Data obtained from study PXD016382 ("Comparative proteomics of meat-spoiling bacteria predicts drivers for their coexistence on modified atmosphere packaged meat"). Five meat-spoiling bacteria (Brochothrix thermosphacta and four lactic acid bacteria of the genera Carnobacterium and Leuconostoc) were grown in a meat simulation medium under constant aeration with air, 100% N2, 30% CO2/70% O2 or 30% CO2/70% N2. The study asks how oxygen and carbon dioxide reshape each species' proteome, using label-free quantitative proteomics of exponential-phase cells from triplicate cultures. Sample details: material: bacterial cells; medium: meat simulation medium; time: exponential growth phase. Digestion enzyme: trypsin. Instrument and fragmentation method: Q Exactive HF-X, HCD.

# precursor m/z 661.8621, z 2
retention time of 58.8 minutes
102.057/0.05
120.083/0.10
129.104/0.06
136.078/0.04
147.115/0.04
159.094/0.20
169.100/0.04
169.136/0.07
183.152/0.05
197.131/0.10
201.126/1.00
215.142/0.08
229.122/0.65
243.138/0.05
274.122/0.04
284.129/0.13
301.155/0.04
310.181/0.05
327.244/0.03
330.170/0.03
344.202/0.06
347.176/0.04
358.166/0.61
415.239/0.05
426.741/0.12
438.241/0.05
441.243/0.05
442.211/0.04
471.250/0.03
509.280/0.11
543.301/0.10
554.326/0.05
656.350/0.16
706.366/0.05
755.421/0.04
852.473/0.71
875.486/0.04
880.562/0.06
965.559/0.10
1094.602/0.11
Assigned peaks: 147.115 -> y1 | 310.181 -> y2 | 438.241 -> y3 | 509.280 -> y4 | 656.350 -> y5 | 755.421 -> y6 | 852.473 -> y7 | 426.741 -> y7++ | 965.559 -> y8 | 1094.602 -> y9 | 229.122 -> b2 | 358.166 -> b3 | 471.250 -> b4 | 129.104 -> y1-H2O | 201.126 -> a2 | 330.170 -> a3 | 169.136 -> internal-PV-CO | 197.131 -> internal-PV | 215.142 -> internal-IE-CO | 243.138 -> internal-IE | 344.202 -> internal-PVF | 347.176 -> internal-FAQ | 415.239 -> internal-PVFA | 543.301 -> internal-PVFAQ | 706.366 -> internal-PVFAQY | 102.057 -> E immonium | 120.083 -> F immonium | 136.078 -> Y immonium
Candidates, best first:
- DIELPVFAQYK [0.99]
Mods: none | Monoisotopic mass: 1321.6918 Da | Precursor error: +13.5 ppm | Share of listed intensity explained: 86% | Cleavages seen: 9 of 10 | Protein: Acetyltransferase (BTBSAS_190029, A0A1D2K5U5) | Protein's organism: Brochothrix thermosphacta | Precursor neutral mass: 1321.710 Da | Stretches of unproven order: D1-I2